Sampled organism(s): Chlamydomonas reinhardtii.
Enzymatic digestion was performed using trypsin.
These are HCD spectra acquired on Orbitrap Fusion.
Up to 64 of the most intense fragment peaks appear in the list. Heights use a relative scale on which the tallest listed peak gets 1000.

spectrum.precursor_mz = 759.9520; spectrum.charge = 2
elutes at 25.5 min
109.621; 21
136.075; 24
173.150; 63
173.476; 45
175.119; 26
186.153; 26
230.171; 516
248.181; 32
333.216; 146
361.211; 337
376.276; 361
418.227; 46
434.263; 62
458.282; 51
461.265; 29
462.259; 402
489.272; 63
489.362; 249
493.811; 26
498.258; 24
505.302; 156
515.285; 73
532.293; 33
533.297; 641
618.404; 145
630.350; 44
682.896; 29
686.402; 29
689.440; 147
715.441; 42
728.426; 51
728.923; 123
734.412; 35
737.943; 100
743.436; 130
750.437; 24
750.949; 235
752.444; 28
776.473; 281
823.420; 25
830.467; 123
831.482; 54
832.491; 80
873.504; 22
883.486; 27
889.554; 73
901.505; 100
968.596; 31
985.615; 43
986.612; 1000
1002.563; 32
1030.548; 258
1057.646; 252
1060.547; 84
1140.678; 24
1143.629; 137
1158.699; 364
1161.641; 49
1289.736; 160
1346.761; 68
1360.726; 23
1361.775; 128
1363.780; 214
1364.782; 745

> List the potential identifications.
(tmt)-MTAPLSAELK(tmt)
Est. probability: 99%

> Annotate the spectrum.
986.61 = y7+ | 533.30 = b3+ | 230.17 = whole tag | 462.26 = b2+ | 1158.70 = y9+ | 376.28 = y1+ | 361.21 = b1+ | 776.47 = y5+ | 1030.55 = b8+ | 1057.65 = y8+ | 489.36 = y2+ | 750.95 = precursor-H2O++ | 505.30 = a3+ | 689.44 = y4+ | 333.22 = a1+ | 618.40 = y3+ | 1143.63 = b9+ | 743.44 = b5+ | 830.47 = b6+ | 901.51 = b7+ | 889.55 = y6+ | 515.29 = b3-H2O+ | 434.26 = a2+ | 630.35 = b4+ | 715.44 = a5+ | 968.60 = y7-H2O+ | 883.49 = b7-H2O+ | 493.81 = y7++ | 1140.68 = y9-H2O+ | 498.26 = int(PLSAE) | 873.50 = a7+

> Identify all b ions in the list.
b1, b2, b3, b4, b5, b6, b7, b8 and b9.

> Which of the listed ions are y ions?
y1, y2, y3, y4, y5, y6, y7, y8 and y9.

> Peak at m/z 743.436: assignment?
It is b5+ at m/z 743.436: the first 5 residues (MTAPL), charge 1+.